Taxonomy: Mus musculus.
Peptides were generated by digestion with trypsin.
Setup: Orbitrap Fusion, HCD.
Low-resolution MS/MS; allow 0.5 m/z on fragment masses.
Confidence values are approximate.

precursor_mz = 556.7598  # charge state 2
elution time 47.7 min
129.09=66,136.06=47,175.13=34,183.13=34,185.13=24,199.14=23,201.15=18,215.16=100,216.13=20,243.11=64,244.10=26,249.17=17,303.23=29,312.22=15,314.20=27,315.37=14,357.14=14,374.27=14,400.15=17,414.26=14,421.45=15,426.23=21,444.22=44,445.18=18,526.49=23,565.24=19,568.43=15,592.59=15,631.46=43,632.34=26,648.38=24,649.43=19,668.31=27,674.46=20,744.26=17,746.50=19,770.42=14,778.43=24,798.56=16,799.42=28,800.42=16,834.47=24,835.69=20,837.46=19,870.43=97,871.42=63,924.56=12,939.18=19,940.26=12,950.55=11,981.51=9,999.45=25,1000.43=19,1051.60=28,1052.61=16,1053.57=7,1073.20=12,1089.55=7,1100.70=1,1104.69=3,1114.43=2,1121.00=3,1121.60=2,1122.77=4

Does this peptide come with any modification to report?
No modification to report.

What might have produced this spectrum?
LEAMCFDGVK, probability 99%

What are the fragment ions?
| m/z | ion |
|---|---|
| 129.09 | y1-H2O |
| 215.16 | a2 |
| 243.11 | b2 |
| 303.23 | y3 |
| 314.20 | b3 |
| 400.15 | y7^2 or y4-H2O |
| 565.24 | y5 |
| 668.31 | y6 |
| 799.42 | y7 |
| 800.42 | y7 iso1 |
| 870.43 | y8 |
| 871.42 | y8 iso1 |
| 999.45 | y9 |
| 1000.43 | y9 iso1 |

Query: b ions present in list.
b2 and b3.